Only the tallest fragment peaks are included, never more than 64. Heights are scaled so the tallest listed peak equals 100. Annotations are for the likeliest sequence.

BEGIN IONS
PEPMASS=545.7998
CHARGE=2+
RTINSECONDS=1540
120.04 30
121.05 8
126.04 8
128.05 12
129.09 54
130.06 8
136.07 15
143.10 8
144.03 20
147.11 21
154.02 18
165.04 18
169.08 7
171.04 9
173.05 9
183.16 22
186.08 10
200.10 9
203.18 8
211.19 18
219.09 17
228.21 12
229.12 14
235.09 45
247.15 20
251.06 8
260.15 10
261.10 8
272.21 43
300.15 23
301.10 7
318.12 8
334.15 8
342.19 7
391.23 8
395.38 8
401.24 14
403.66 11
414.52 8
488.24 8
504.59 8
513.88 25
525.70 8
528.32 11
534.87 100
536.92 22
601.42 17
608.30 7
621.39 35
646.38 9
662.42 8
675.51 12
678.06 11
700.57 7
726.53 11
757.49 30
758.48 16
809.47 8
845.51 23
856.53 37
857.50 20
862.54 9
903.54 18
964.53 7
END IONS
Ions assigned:
ion	m/z
y(1)	147.11
y(2)	260.15
y(4)	488.24
y(5)	601.42
y(6)	700.57
y(7)	757.49
y(8)	856.53
b(2)	235.09
b(3)	334.15
b(4)	391.23
y(1)-H2O	129.09
parent-H2O++	536.92
y(7) M+1	758.48
y(8) M+1	857.50
Putative peptide: SM(+15.99)VGVLNNLK, 0.99
PTMs: oxidation on M2; Molecular formula: C46H83N13O15S; Monoisotopic mass: 1089.5852 Da; Explained intensity: 29%; Backbone bonds with an ion: 7 of 9; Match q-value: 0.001; Source protein: Large ribosomal subunit protein uL4 (rplD, B8I7Y0); Position in protein: 138-147; Protein's organism: Ruminiclostridium cellulolyticum; Order taken from the database: S1-M2

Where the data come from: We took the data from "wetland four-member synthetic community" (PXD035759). Recorded for this sample: organism: Ruminiclostridium cellulolyticum + Desulfovibrio vulgaris + Methanospirillum hungatei + Methanosaeta concilii; strain: H10 + Hildenborough + JF-1 + GP6; material: cells (quad-culture cell pellet); medium: modified VM medium with 10 g/L cellulose. Proteolysis: trypsin. Fragmentation: HCD; instrument: LTQ Orbitrap Elite. Expect fragment mass errors of up to 0.5 m/z.